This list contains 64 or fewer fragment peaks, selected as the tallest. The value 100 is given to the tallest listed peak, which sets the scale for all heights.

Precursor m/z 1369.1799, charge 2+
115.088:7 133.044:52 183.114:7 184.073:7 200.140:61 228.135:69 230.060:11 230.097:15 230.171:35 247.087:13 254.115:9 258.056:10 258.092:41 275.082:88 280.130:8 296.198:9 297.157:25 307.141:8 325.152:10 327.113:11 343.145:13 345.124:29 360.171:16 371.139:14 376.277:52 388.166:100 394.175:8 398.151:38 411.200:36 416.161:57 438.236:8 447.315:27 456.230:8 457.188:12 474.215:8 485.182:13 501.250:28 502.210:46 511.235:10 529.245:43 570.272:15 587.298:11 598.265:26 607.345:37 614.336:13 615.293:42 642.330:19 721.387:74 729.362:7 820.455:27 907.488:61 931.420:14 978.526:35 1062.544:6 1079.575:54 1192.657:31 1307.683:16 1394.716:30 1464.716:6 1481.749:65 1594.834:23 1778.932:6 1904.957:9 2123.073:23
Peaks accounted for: y1 at 376.28, y2 at 447.32, y3 at 607.35, y4 at 721.39, y5 at 820.46, y6 at 907.49, y7 at 978.53, y8 at 1079.58, y9 at 1192.66, y10 at 1307.68, y11 at 1394.72, y12 at 1481.75, y13 at 1594.83, y18 at 2123.07, b2 at 228.14, b3 at 388.17, b4 at 502.21, b5 at 615.29, y8-NH3 at 1062.54, y12-NH3 at 1464.72, b3-NH3 at 371.14, b4-NH3 at 485.18, b5-NH3 at 598.27, a2 at 200.14, a3 at 360.17, a4 at 474.22, a5 at 587.30, int(PC[Carbamidomethyl]-CO) at 230.10, int(C[Carbamidomethyl]N-CO) at 247.09, int(PC[Carbamidomethyl]) at 258.09, int(C[Carbamidomethyl]N) at 275.08, int(PC[Carbamidomethyl]S-H2O) at 327.11, int(PC[Carbamidomethyl]S) at 345.12, int(PC[Carbamidomethyl]SA) at 416.16, int(LC[Carbamidomethyl]NI) at 501.25, int(PC[Carbamidomethyl]SAL) at 529.25, int(PC[Carbamidomethyl]SALL) at 642.33, imm. C(cam) at 133.04, tag ion at 230.17
ID: NLC[Carbamidomethyl]NIPC[Carbamidomethyl]SALLSSDITASVNC[Carbamidomethyl]AK[TMT6plex] [almost certain]
Calculated monoisotopic mass: 2736.3448 Da
Precursor mass error: +0.2 ppm
Share of listed intensity explained: 82%
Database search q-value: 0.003
Source protein: Lysozyme C (LYZ, P00698)
Species: Gallus gallus
Measured neutral mass: 2736.345 Da
Order not shown by the fragments: N1-L2, P6-L10

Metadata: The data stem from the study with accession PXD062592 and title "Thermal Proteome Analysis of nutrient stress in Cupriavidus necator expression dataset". The biological material was derived from Cupriavidus necator H16. Sample details: strain: H16; material: cells. The peptides come from proteins digested with trypsin. The peptides were measured on Q Exactive. Note that fragments of known charge are reported as if singly charged.